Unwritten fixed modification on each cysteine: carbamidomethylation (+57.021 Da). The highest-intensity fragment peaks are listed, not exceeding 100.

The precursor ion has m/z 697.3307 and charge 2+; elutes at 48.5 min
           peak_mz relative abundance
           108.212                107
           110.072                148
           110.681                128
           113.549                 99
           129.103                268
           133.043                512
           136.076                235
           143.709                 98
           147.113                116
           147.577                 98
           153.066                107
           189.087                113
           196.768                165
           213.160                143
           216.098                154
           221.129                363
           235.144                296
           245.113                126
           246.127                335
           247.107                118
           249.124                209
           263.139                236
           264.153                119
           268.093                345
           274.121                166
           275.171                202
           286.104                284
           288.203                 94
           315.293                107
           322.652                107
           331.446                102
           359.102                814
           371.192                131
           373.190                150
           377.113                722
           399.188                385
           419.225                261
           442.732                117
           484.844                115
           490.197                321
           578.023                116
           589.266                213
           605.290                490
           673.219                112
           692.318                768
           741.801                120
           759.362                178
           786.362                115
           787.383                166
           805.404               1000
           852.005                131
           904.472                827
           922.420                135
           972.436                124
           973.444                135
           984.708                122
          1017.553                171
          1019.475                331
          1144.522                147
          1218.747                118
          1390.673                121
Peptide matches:
#1 DTCIVISGESGAGK - 90%
Modifications: only the fixed ones; Calculated monoisotopic mass: 1392.6555 Da; Precursor mass error: -6.2 ppm; Share of listed intensity explained: 54%; Bonds covered: 8 of 13; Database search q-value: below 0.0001; Observed mass: 1392.647 Da; Residues whose order the peaks leave open: D1-C3, G8-E9, S10-G11, A12-G13
Peaks accounted for:
  129.10 y1-H2O
  133.04 C(cam) immonium
  147.11 y1
  189.09 a2
  213.16 internal-IV
  216.10 internal-SGA
  246.13 internal-CI-CO
  274.12 internal-CI
  275.17 y3
  359.10 b3-H2O
  373.19 internal-CIV
  377.11 b3
  419.23 y5
  490.20 b4
  589.27 b5
  605.29 y7
  692.32 y8
  805.40 y9
  904.47 y10
  1017.55 y11

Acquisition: The sample was prepared from Dicentrarchus labrax. Sample conditions: material: liver; time: 85 days of feeding. Proteolysis: trypsin. Tandem mass spectra were obtained on Q Exactive.